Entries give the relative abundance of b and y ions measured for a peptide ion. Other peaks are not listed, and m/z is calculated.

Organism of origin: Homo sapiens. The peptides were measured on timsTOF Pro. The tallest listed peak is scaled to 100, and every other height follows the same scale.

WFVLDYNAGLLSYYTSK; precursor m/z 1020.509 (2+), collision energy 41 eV
334.155[100] [b2]
335.193[25] [y3]
433.223[26] [b3]
661.319[32] [y5]
661.334[26] [b5]
748.351[22] [y6]
861.435[29] [y7]
1009.478[29] [b8]
1031.541[44] [y9]
1066.499[20] [b9]
1102.578[21] [y10]

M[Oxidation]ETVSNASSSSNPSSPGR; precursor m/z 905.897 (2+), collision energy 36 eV
277.085[75] [b2]
329.193[100] [y3]
378.133[89] [b3]
477.201[52] [b4]
564.233[42] [b5]
600.310[28] [y6]
749.313[32] [b7]
801.385[60] [y8]
836.345[45] [b8]
975.449[8] [y10]
1010.410[28] [b10]
1062.481[77] [y11]
1211.484[40] [b12]
1247.561[25] [y13]
1334.593[70] [y14]

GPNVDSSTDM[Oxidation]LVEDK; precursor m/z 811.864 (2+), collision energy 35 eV
269.124[73] [b3]
657.284[94] [b7]
750.370[100] [y6]
873.358[54] [b9]
966.445[44] [y8]
1053.477[72] [y9]
1232.546[45] [b12]
1255.536[42] [y11]